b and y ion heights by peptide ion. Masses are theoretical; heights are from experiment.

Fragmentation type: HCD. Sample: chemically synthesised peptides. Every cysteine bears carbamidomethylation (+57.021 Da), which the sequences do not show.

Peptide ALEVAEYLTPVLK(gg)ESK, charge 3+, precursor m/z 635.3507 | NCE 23
-----
147.113   2.0 <y1>
185.128   66.0 <b2>
234.145   4.0 <y2>
314.171   34.0 <b3>
363.187   4.0 <y3>
413.239   15.0 <b4>
457.769   55.0 <y7 2+>
484.277   6.0 <b5>
508.293   18.0 <y8 2+>
564.835   4.0 <y9 2+>
605.325   7.0 <y4>
613.319   5.0 <b6>
646.366   14.0 <y10 2+>
710.888   15.0 <y11 2+>
718.409   7.0 <y5>
746.406   51.0 <y12 2+>
776.383   9.0 <b7>
795.940   45.0 <y13 2+>
817.478   2.0 <y6>
860.462   100.0 <y14 2+>
889.467   9.0 <b8>
914.531   50.0 <y7>
917.004   2.0 <y15 2+>
990.514   5.0 <b9>
1015.578   15.0 <y8>
1128.662   4.0 <y9>
1291.726   3.0 <y10>
-----

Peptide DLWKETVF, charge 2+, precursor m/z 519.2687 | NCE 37
-----
166.086   100.0 <y1>
229.118   10.0 <b2>
265.155   3.0 <y2>
387.195   5.0 <b6 2+>
415.198   9.0 <b3>
543.293   4.0 <b4>
623.340   6.0 <y5>
672.335   13.0 <b5>
773.383   18.0 <b6>
809.419   6.0 <y6>
-----

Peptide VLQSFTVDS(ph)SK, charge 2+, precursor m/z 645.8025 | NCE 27
-----
147.113   3.0 <y1>
213.160   60.0 <b2>
341.218   29.0 <b3>
401.143   8.0 <y3>
428.250   7.0 <b4>
516.170   25.0 <y4>
539.726   19.0 <y9 2+>
575.319   3.0 <b5>
596.268   12.0 <y10 2+>
615.239   16.0 <y5>
716.286   35.0 <y6>
863.355   34.0 <y7>
950.387   100.0 <y8>
1078.445   15.0 <y9>
1191.529   8.0 <y10>
-----

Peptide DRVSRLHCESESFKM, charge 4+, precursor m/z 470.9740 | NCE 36
-----
150.058   40.0 <y1>
256.630   3.0 <y4 2+>
272.135   3.0 <b2>
278.153   34.0 <y2>
288.831   7.0 <b7 3+>
307.672   11.0 <b5 2+>
342.175   14.0 <b8 3+>
364.214   5.0 <b6 2+>
385.189   30.0 <b9 3+>
414.200   25.0 <b10 3+>
423.186   1.0 <y10 3+>
425.222   9.0 <y3>
432.744   100.0 <b7 2+>
457.214   6.0 <b11 3+>
486.225   5.0 <b12 3+>
512.254   17.0 <y4>
512.759   20.0 <b8 2+>
577.280   31.0 <b9 2+>
577.946   3.0 <b14 3+>
620.796   18.0 <b10 2+>
641.296   9.0 <y5>
685.318   23.0 <b11 2+>
712.326   1.0 <y11 2+>
727.421   1.0 <b6>
728.328   8.0 <y6>
728.833   18.0 <b12 2+>
802.368   4.0 <b13 2+>
857.371   1.0 <y7>
-----

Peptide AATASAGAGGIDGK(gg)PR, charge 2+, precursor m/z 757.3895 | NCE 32
-----
143.081   6.0 <b2>
244.129   13.0 <b3>
272.172   13.0 <y2>
315.166   4.0 <b4>
402.198   7.0 <b5>
473.235   3.0 <b6>
530.257   4.0 <b7>
571.331   39.0 <y4>
600.310   3.0 <y12 2+>
601.294   4.0 <b8>
686.358   23.0 <y5>
799.442   7.0 <y6>
856.464   24.0 <y7>
913.485   74.0 <y8>
984.522   29.0 <y9>
1041.544   100.0 <y10>
1112.581   46.0 <y11>
1199.613   44.0 <y12>
1270.650   9.0 <y13>
1371.698   3.0 <y14>
-----

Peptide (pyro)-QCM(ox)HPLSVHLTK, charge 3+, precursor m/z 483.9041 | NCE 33
-----
147.113   66.0 <y1>
248.160   49.0 <y2>
249.655   69.0 <y4 2+>
272.070   48.0 <b2>
299.190   10.0 <y5 2+>
327.112   3.0 <b5 2+>
342.706   12.0 <y6 2+>
361.245   47.0 <y3>
399.248   9.0 <y7 2+>
419.105   12.0 <b3>
427.170   5.0 <b7 2+>
447.774   100.0 <y8 2+>
498.303   69.0 <y4>
516.303   35.0 <y9 2+>
545.234   33.0 <b9 2+>
556.164   44.0 <b4>
589.821   19.0 <y10 2+>
597.372   19.0 <y5>
601.776   5.0 <b10 2+>
652.300   10.0 <b11 2+>
653.217   6.0 <b5>
684.404   74.0 <y6>
766.301   14.0 <b6>
797.488   23.0 <y7>
853.333   14.0 <b7>
894.541   35.0 <y8>
952.402   12.0 <b8>
-----

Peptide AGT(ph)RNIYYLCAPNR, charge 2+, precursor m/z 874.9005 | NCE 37
-----
175.119   51.0 <y1>
386.215   31.0 <y3>
447.219   7.0 <y7 2+>
457.252   18.0 <y4>
617.282   35.0 <y5>
720.364   34.0 <y11 2+>
730.366   51.0 <y6>
893.430   77.0 <y7>
1056.493   100.0 <y8>
1169.577   43.0 <y9>
1283.620   65.0 <y10>
-----

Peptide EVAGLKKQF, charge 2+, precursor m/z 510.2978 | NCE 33
-----
166.086   28.0 <y1>
229.118   60.0 <b2>
294.145   18.0 <y2>
300.155   5.0 <b3>
332.213   5.0 <y5 2+>
357.177   6.0 <b4>
360.724   30.0 <y6 2+>
363.729   7.0 <b7 2+>
396.242   78.0 <y7 2+>
422.240   56.0 <y3>
427.758   27.0 <b8 2+>
445.777   18.0 <y8 2+>
470.261   6.0 <b5>
550.335   51.0 <y4>
663.419   12.0 <y5>
720.440   48.0 <y6>
726.451   14.0 <b7>
791.477   100.0 <y7>
854.509   11.0 <b8>
890.546   2.0 <y8>
-----

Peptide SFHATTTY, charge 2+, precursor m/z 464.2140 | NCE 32
-----
182.081   100.0 <y1>
235.108   2.0 <b2>
283.129   17.0 <y2>
372.167   46.0 <b3>
443.204   36.0 <b4>
544.251   19.0 <b5>
645.299   6.0 <b6>
693.320   2.0 <y6>
746.347   3.0 <b7>
-----

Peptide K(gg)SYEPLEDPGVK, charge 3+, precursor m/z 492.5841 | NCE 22
-----
147.113   2.0 <y1>
200.631   2.0 <y4 2+>
303.203   2.0 <y3>
311.645   8.0 <b4 2+>
322.666   2.0 <y6 2+>
330.177   5.0 <b2>
360.172   30.0 <b5 2+>
379.208   1.0 <y7 2+>
400.255   53.0 <y4>
416.714   6.0 <b6 2+>
427.735   64.0 <y8 2+>
481.235   4.0 <b7 2+>
493.241   30.0 <b3>
515.282   18.0 <y5>
622.283   90.0 <b4>
644.325   100.0 <y6>
719.336   31.0 <b5>
757.409   16.0 <y7>
832.420   11.0 <b6>
854.462   29.0 <y8>
-----

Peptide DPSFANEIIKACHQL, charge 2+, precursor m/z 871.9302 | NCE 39
-----
132.102   14.0 <y1>
213.087   80.0 <b2>
260.160   12.0 <y2>
300.119   100.0 <b3>
397.219   50.0 <y3>
447.187   10.0 <b4>
518.225   26.0 <b5>
557.250   22.0 <y4>
628.287   24.0 <y5>
632.267   6.0 <b6>
756.382   32.0 <y6>
761.310   12.0 <b7>
869.466   22.0 <y7>
982.550   8.0 <y8>
-----

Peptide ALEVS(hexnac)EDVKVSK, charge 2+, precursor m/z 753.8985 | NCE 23
-----
147.113   14.0 <y1>
185.128   69.0 <b2>
234.145   47.0 <y2>
314.171   100.0 <b3>
333.213   32.0 <y3>
413.239   46.0 <b4>
461.308   31.0 <y4>
560.377   35.0 <y5>
597.317   32.0 <y9 2+>
661.838   51.0 <y10 2+>
804.446   29.0 <y7>
1094.558   46.0 <y8>
1193.626   32.0 <y9>
1273.652   22.0 <b10>
1322.669   8.0 <y10>
-----

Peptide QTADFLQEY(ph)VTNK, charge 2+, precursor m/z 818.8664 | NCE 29
-----
147.113   23.0 <y1>
230.114   30.0 <b2>
261.156   35.0 <y2>
301.151   7.0 <b3>
362.203   48.0 <y3>
416.178   6.0 <b4>
461.272   22.0 <y4>
537.747   8.0 <y8 2+>
676.330   6.0 <b6>
704.302   57.0 <y5>
833.344   76.0 <y6>
961.403   38.0 <y7>
1074.487   100.0 <y8>
1221.555   50.0 <y9>
1336.582   32.0 <y10>
1407.619   52.0 <y11>
-----